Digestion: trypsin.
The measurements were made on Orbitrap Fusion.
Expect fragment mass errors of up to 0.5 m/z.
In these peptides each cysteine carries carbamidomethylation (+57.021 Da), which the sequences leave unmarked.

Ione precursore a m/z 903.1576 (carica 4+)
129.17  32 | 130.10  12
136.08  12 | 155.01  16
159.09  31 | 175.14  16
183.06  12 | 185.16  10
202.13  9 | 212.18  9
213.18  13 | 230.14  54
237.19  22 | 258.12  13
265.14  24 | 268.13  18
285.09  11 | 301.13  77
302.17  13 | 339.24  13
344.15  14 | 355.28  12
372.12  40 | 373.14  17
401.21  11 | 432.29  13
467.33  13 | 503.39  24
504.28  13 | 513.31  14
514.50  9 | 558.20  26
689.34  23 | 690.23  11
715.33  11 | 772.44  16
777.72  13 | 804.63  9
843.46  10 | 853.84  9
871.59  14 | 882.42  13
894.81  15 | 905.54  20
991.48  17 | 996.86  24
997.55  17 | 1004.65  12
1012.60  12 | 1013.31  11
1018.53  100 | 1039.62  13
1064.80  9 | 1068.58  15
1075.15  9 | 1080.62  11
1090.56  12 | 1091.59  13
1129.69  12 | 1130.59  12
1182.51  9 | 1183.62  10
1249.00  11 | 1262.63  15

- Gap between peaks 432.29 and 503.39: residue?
  The difference is 71.10, which corresponds to alanine (A), residue mass 71.04.

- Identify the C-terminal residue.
  Arginine, symbol R.

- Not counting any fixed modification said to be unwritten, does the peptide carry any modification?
  Yep: oxidation on M19.

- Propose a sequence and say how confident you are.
  DNAAWPGLAQAEQLHGKEM(ox)SYNNYTDADAAWR
Certainty: very high

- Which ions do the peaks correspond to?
  175.14 = y1 +R, 432.29 = y3 +AW, 503.39 = y4 +A, 689.34 = y6 +AD, 1068.58 = y9 +YTD, 1182.51 = y10 +N, 1004.65 = y17++, 1129.69 = y19++ +LH, 1018.53 = y27+++, 230.14 = b2 +DN, 301.13 = b3 +A, 372.12 = b4 +A, 558.20 = b5 +W, 894.81 = b17++, 212.18 = b2-H2O, 1262.63 = b23-H2O++, 202.13 = a2, 344.15 = y2-NH3 or a4, 905.54 = y8 or y23+++, 136.08 = imm(Y), 159.09 = imm(W), 690.23 = y6 13C

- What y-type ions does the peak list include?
  y1, y3, y4, y6, y9, y10, y17, y19 and y27.

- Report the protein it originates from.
  Bifunctional purine biosynthesis protein PurH (purH, I7GFE4), residues 242 to 273.

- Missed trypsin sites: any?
  1: after K17.